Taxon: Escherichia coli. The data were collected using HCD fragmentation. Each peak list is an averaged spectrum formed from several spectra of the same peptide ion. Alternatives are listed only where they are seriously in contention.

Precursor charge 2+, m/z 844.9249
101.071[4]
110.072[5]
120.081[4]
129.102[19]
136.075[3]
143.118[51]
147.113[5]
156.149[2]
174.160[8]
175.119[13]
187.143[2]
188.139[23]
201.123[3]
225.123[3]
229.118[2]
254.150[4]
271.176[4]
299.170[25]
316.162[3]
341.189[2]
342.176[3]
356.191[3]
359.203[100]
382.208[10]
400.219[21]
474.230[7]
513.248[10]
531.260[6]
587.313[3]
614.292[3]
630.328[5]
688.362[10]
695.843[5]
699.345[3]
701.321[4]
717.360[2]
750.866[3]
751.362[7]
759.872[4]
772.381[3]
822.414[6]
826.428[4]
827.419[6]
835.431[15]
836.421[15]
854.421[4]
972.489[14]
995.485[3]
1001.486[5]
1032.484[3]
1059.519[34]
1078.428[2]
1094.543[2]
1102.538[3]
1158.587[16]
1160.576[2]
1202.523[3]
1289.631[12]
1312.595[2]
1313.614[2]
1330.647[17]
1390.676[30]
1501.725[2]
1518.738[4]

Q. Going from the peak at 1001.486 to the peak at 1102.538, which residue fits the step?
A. The observed gap, 101.052, agrees with the residue mass of threonine (T), 101.048.

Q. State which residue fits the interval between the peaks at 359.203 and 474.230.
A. Here the gap is 115.027, a match for aspartate (D) with its residue mass of 115.027.

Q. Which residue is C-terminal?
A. R, arginine.

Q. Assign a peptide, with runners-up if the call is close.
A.
#1 (cam)-LQTMVSHFTIDPSR, 0.99

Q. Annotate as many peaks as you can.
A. 101.071 immonium Q, 110.072 immonium H, 120.081 immonium F, 143.118 a1, 175.119 y1, 201.123 int ID-28, 229.118 int ID, 271.176 a2, 299.170 b2, 341.189 y3-18, 342.176 y3-17, 359.203 y3, 382.208 b3-18, 400.219 b3, 474.230 y4, 513.248 b4-18, 531.260 b4, 587.313 y5, 630.328 b5, 688.362 y6, 695.843 y12^2, 699.345 b6-18, 717.360 b6, 750.866 y13-18^2, 751.362 y13-17^2, 759.872 y13^2, 826.428 a7, 835.431 y7, 836.421 y7 13C, 854.421 b7, 972.489 y8, 1001.486 b8, 1059.519 y9, 1102.538 b9, 1158.587 y10, 1289.631 y11, 1313.614 b11-17, 1330.647 b11, 1390.676 y12, 1518.738 y13

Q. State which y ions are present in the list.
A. y1, y3, y4, y5, y6, y7, y8, y9, y10, y11, y12 and y13.

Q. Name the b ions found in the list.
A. b2, b3, b4, b5, b6, b7, b8, b9 and b11.

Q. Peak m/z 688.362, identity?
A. Peak m/z 688.362 -> y6: the last 6 residues (TIDPSR), charge 1+.

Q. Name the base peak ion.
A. At m/z 359.203: y3, corresponding to the last 3 residues (PSR), charge 1+.